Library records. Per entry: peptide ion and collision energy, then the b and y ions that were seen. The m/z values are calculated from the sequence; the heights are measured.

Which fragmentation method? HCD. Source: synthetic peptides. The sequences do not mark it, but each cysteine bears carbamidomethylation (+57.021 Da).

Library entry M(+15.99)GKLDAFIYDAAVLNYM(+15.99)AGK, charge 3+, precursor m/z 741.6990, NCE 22
    147.113 / 42 [y1+]
    204.134 / 105 [y2+]
    275.171 / 127 [y3+]
    390.191 / 35 [b7++]
    406.702 / 34 [y7++]
    422.207 / 90 [y4+]
    446.733 / 119 [b8++]
    456.236 / 68 [y8++]
    491.755 / 41 [y9++]
    527.273 / 39 [y10++]
    528.265 / 91 [b9++]
    561.270 / 9 [b5+]
    584.787 / 12 [y11++]
    585.270 / 181 [y5+]
    585.779 / 621 [b10++]
    621.297 / 850 [b11++]
    632.307 / 56 [b6+]
    656.816 / 952 [b12++]
    666.319 / 75 [y12++]
    699.313 / 697 [y6+]
    706.350 / 529 [b13++]
    762.892 / 112 [b14++]
    779.376 / 234 [b7+]
    812.397 / 1000 [y7+]
    819.913 / 32 [b15++]
    892.460 / 272 [b8+]
    901.445 / 42 [b16++]
    911.466 / 468 [y8+]
    974.963 / 34 [b17++]
    982.503 / 287 [y9+]
    1010.481 / 38 [b18++]
    1053.540 / 106 [y10+]
    1055.523 / 73 [b9+]
    1168.567 / 115 [y11+]
    1170.550 / 61 [b10+]
    1241.587 / 41 [b11+]
    1312.624 / 84 [b12+]
    1331.630 / 49 [y12+]
    1411.693 / 24 [b13+]

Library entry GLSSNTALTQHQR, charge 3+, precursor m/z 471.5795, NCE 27
    171.113 / 212 [b2+]
    175.119 / 63 [y1+]
    220.622 / 8 [y3++]
    258.145 / 46 [b3+]
    303.178 / 105 [y2+]
    335.175 / 30 [y5++]
    391.717 / 51 [y6++]
    427.236 / 83 [y7++]
    440.236 / 131 [y3+]
    477.759 / 138 [y8++]
    534.781 / 172 [y9++]
    568.295 / 122 [y4+]
    578.297 / 230 [y10++]
    621.813 / 1000 [y11++]
    669.343 / 303 [y5+]
    782.427 / 268 [y6+]
    853.464 / 163 [y7+]
    954.512 / 67 [y8+]

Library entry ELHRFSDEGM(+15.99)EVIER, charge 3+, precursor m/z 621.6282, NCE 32
    175.119 / 949 [y1+]
    243.134 / 237 [b2+]
    304.162 / 450 [y2+]
    417.246 / 861 [y3+]
    443.214 / 327 [b7++]
    489.732 / 122 [y8++]
    507.736 / 219 [b8++]
    516.314 / 731 [y4+]
    536.246 / 236 [b9++]
    645.357 / 1000 [y5+]
    742.346 / 390 [y12++]
    810.875 / 888 [y13++]
    885.421 / 340 [b7+]
    1014.464 / 214 [b8+]